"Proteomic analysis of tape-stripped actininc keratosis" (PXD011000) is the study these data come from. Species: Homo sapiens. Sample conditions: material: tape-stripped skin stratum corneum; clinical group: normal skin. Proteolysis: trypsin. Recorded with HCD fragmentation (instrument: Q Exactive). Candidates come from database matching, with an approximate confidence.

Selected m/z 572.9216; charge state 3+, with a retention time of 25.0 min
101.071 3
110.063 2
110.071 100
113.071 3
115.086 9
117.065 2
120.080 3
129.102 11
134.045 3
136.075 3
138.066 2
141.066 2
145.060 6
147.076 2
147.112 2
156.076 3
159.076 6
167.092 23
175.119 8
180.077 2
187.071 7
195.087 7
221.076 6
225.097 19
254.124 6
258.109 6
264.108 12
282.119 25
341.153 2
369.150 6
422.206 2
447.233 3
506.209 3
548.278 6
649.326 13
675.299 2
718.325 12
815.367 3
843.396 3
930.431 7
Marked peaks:
* 175.119 = y1
* 447.233 = y4
* 548.278 = y5
* 649.326 = y6
* 843.396 = y7
* 422.206 = y7(2+)
* 930.431 = y8
* 718.325 = y13(2+)
* 815.367 = y15(2+)
* 145.060 = b2
* 282.119 = b3
* 369.150 = b4
* 264.108 = b3-H2O
* 117.065 = a2
* 254.124 = a3
* 167.092 = int GH-CO
* 195.087 = int GH
* 225.097 = int HS
* 101.071 = imm(Q)
* 110.071 = imm(H)
Best match: SGHSGSHHSH[+57.0215]TTSQGR [leaning]
Neutral mass: 1715.743 Da